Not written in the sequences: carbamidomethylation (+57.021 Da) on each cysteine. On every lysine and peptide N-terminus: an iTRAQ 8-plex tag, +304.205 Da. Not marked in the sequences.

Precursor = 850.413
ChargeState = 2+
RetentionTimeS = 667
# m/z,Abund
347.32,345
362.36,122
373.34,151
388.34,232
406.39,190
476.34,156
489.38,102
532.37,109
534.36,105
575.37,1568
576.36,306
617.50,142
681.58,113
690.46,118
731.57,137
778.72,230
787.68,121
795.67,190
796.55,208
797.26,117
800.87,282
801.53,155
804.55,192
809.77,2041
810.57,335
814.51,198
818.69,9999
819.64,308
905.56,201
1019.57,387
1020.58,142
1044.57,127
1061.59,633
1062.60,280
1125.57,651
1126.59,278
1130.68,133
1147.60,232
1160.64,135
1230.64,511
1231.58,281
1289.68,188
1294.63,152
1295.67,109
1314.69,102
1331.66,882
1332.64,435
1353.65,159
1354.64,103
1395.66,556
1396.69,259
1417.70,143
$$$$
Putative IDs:
- TM(ox)QNTNDVETAR (0.99)
PTMs: oxidation on M2; Residues whose order the peaks leave open: T1-M2, T5-D7, T10-R12
Annotation:
y5	575.37
b7	1125.57
y9	1019.57
y3	347.32
y5 13C	576.36
b7 13C	1126.59
y10	1147.60
y8	905.56
b9	1353.65
y4	476.34
y9 13C	1020.58
b9 13C	1354.64

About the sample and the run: The sample was prepared from Rattus rattus. Recorded for this sample: material: INS-1E insulinoma cells; strain: INS-1E. Peptides were generated by digestion with trypsin. Which instrument and fragmentation? LTQ Orbitrap Velos and CID. The fragment scans are low resolution (about ±0.5 m/z).